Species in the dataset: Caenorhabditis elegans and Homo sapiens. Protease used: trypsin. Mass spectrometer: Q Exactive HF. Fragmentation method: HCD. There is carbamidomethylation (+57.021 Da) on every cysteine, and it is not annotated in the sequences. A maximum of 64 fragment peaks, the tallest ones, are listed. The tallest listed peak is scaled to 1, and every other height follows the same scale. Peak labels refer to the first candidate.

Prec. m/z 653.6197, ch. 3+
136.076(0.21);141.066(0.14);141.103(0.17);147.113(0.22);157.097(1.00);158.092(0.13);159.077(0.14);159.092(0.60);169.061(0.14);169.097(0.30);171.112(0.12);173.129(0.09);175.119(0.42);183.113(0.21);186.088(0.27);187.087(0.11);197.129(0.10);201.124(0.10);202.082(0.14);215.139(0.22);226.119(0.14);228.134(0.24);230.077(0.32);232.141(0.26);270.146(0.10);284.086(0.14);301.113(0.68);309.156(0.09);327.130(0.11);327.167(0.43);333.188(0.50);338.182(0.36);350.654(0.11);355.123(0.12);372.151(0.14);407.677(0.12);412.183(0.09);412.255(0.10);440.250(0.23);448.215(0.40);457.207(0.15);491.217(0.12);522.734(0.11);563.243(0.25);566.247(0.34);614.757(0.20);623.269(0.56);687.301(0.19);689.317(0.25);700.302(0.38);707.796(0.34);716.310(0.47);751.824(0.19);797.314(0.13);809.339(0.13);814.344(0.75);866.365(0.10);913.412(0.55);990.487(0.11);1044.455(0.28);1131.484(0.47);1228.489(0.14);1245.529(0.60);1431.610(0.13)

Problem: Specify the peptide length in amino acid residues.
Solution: The peptide has 18 residues.

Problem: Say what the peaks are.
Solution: y1 175.119, y3 333.188, y4 448.215, y5 563.243, y6 700.302, y6^2 350.654, y7 814.344, y7^2 407.677, y8 913.412, y9 1044.455, y9^2 522.734, y10 1131.484, y10^2 566.247, y11 1245.529, y11^2 623.269, y12 1431.610, y12^2 716.310, y13^2 751.824, y14^2 809.339, y15^2 866.365, b2 157.097, b3 228.134, b5 457.207, y1-17 158.092, y7-17 797.314, y11-17^2 614.757, y12-17^2 707.796, int. SA-18 141.066, int. SA 159.077, int. VA 171.112, int. AN 186.088, int. NS 202.082, int. ND 230.077, int. AND 301.113, int. ANDA 372.151, immonium W 159.092

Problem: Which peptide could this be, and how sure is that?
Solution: GVANDAWNSMVNHDDSAR
Probability correct: 0.99